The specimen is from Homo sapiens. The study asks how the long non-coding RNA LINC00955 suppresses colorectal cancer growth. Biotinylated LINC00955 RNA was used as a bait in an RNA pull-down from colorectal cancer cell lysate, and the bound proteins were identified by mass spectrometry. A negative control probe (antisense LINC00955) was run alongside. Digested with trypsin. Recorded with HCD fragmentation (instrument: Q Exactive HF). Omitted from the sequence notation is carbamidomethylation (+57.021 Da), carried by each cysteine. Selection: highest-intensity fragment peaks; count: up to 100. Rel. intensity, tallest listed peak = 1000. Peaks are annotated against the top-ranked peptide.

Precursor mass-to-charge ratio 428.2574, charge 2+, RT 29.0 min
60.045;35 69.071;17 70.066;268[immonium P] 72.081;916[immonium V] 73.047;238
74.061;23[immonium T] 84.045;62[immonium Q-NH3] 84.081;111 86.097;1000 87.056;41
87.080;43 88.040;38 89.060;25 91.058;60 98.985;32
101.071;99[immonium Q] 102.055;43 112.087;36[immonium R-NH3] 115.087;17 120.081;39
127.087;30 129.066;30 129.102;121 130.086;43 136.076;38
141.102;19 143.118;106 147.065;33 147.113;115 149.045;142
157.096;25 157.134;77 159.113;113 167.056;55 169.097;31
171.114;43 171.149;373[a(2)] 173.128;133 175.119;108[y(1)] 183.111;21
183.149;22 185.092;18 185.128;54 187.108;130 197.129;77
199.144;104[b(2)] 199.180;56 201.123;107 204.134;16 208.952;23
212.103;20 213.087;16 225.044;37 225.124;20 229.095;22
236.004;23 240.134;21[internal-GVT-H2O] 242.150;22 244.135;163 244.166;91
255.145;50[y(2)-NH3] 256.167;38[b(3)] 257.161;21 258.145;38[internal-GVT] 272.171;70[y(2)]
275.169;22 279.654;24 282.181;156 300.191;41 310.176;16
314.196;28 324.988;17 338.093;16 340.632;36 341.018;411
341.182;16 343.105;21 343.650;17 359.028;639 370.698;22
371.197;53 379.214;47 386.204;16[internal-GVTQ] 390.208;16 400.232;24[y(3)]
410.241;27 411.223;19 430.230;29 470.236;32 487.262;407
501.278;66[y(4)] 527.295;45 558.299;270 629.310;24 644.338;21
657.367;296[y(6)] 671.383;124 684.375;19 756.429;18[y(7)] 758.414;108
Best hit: VVGVTQPR
Estimated confidence: confident
PTMs: none
Theoretical neutral mass: 854.4974 Da
Precursor mass error: +3.3 ppm
Explained intensity: 29%
Bond coverage: 7 of 7
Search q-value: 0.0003
Probable second peptide in the scan: VSIAPSQR, 2+, precursor 429.25. Ions: b(2) 187.11, b(3) 300.19, y(3) 390.21, y(4) 487.26, y(5) 558.30, y(6) 671.38, y(7) 758.41